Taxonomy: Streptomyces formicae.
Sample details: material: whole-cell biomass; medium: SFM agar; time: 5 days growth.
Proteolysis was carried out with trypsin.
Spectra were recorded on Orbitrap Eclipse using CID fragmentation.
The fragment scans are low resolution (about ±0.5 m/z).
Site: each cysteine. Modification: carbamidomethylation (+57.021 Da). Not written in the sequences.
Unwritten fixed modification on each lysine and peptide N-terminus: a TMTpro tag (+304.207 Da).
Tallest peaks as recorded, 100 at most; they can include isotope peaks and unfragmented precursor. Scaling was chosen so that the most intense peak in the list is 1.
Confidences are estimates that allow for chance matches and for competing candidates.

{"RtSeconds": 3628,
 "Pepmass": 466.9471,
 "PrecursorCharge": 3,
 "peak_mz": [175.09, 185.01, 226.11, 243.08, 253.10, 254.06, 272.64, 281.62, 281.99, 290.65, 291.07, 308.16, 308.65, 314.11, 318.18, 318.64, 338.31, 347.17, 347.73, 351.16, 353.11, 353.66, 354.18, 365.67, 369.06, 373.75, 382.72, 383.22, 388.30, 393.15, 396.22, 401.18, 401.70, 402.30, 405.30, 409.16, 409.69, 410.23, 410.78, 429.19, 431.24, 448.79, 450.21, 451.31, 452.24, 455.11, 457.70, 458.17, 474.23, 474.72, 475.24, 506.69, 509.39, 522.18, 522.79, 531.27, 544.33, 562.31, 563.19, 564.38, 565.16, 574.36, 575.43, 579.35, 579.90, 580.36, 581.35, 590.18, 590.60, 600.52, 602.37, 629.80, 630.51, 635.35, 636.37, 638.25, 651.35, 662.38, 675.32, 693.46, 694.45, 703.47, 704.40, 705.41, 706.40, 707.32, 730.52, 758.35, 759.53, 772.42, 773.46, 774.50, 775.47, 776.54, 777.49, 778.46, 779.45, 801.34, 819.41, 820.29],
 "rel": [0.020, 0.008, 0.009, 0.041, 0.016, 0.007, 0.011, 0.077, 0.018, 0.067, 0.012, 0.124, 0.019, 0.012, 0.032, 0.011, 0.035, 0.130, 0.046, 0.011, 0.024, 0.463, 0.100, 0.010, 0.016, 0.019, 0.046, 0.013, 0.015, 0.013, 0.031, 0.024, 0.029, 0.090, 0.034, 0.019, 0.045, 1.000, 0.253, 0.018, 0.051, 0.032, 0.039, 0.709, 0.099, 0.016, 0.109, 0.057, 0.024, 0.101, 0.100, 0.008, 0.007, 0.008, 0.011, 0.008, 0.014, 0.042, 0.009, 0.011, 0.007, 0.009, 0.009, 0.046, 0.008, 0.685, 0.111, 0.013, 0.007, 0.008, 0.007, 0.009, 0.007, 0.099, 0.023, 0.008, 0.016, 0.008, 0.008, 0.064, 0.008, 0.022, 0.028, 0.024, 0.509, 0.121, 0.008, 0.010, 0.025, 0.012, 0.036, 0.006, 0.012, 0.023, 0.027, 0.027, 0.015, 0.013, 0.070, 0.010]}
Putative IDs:
1) AVCALEK (confidence 99%)
Modified residues: only the fixed ones; Formula: C49[13C]14H109N11[15N]4O17S; Explained intensity: 66%; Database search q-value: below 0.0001; From protein: D-inositol 3-phosphate glycosyltransferase (KY5_0165c, A0A291Q0Y9); Residues: 155-161; Neutral mass: 1397.819 Da
Annotation: 290.65 = y2++, 347.17 = y3++, 353.66 = b4++, 382.72 = y4++, 410.23 = b5++, 451.31 = y1, 452.24 = y1 iso1, 474.72 = b6++, 562.31 = y2-H2O, 563.19 = y2-H2O iso1, 580.36 = y2, 581.35 = y2 iso1, 635.35 = b3, 636.37 = b3 iso1, 693.46 = y3, 694.45 = y3 iso1, 706.40 = b4, 707.32 = b4 iso1, 819.41 = b5, 820.29 = b5 iso1